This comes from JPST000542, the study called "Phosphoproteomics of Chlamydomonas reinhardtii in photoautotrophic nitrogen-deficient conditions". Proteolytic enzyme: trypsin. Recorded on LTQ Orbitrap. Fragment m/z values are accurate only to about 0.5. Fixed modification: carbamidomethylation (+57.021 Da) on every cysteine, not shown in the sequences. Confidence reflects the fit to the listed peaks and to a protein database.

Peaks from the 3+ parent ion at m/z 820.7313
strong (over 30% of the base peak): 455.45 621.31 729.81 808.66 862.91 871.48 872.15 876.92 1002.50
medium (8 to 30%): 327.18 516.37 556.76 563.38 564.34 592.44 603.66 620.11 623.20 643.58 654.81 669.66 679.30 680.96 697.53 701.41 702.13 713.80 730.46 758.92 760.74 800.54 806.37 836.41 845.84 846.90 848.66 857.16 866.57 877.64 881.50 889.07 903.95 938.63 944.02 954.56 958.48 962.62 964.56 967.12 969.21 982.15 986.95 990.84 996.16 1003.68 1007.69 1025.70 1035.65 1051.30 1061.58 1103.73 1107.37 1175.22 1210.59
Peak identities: [(455.45, "y5"), (877.64, "y9"), (1061.58, "y11"), (729.81, "y15²⁺"), (982.15, "y19²⁺"), (1002.50, "b8"), (643.58, "b11²⁺"), (871.48, "b16²⁺"), (621.31, "y7-H3PO4"), (701.41, "y7-H2O"), (1103.73, "y22-H3PO4²⁺"), (1210.59, "b10-H2O"), (954.56, "b18-H3PO4²⁺")]
Candidates, best first:
1. RLDLDFLEPEGNAISAPS(+79.97)PPGGK (prob. 0.98)
PTMs: phosphorylation on S18
Calculated mass: 2459.1734 Da
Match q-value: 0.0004
Observed mass: 2459.172 Da